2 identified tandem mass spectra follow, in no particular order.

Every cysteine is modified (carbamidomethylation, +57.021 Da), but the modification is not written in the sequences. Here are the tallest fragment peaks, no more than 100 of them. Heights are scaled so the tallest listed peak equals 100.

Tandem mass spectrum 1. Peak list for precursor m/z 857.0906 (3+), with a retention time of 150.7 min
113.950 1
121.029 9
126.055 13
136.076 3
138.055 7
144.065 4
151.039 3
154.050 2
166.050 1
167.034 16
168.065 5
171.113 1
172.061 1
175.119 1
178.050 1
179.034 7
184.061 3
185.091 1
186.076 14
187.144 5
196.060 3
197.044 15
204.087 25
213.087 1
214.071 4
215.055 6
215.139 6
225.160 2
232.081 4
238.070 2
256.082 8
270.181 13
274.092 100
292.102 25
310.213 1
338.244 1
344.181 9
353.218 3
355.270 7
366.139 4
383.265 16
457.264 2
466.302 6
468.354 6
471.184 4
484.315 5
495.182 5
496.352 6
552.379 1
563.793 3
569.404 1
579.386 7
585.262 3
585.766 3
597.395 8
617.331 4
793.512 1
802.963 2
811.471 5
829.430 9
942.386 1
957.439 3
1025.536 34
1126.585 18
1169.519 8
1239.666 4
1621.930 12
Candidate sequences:
1. LGVLITPVPDAQAATR plus O-linked sugar of composition HexNAc1Hex1NeuAc2 (+947.323 Da), site not determined [good]
Annotated peaks: y1 175.119, y6 617.331, y10 1025.536, y11 1126.585, y11^2 563.793, y12 1239.666, b2 171.113, b3 270.181, b4 383.265, b5 496.352, b6 597.395, b8 793.512, b6-18 579.386, a4 355.270, a5 468.354, a6 569.404, HexNAc fragment oxonium 138.055, HexNAc fragment oxonium 144.065, HexNAc-2H2O oxonium 168.065, HexNAc-H2O oxonium 186.076, HexNAc oxonium 204.087, NeuAc-H2O oxonium 274.092, NeuAc oxonium 292.102, HexHexNAc oxonium 366.139, Y0^2 811.471, Y0 1621.930, int(PD-28) 185.091, int(IT-28) 187.144, int(PD) 213.087, int(IT) 215.139

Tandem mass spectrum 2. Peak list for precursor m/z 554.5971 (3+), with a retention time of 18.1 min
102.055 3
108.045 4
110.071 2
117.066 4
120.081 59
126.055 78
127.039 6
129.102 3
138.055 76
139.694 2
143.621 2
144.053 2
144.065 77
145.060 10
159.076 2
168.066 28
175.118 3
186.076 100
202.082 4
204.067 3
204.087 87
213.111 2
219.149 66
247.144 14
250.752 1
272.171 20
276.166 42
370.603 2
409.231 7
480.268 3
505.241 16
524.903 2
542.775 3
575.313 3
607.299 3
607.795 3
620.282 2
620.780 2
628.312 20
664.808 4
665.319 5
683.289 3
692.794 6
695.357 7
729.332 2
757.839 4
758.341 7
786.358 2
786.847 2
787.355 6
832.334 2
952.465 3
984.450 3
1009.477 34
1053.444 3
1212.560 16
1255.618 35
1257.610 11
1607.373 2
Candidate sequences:
1. FVGGAENT(O-HexNAc2)AHPR [good]
Elemental formula: C70H108N20O27
Source protein: Insulin-like growth factor-binding protein 5 (IGFBP5, F6YKJ0)
Protein's organism: Macaca mulatta
Annotated peaks: y1 175.118, y2 272.171, y3 409.231, y4 480.268, y6 695.357, y9 952.465, y10 1009.477, y10^2 505.241, b2 247.144, b10 984.450, b8-18 758.341, a2 219.149, a3 276.166, HexNAc fragment oxonium 138.055, HexNAc fragment oxonium 144.065, HexNAc-2H2O oxonium 168.066, HexNAc-H2O oxonium 186.076, HexNAc oxonium 204.087, Y0^2 628.312, Y0 1255.618, immonium E 102.055, immonium H 110.071, immonium F 120.081

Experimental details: Sample: Macaca mulatta. CSF (50 µL) digested with LysC and trypsin by FASP, desalted on C18 STAGE tips. 1 µg peptides on EASY-nLC 1000, 50 cm C18 column, 270 min gradient, Q Exactive, top 10 fragmentation, label-free quantification. The sample: material: cerebrospinal fluid. Enzymatic digestion was performed using trypsin. Fragmentation was carried out by HCD, with Q Exactive as the instrument.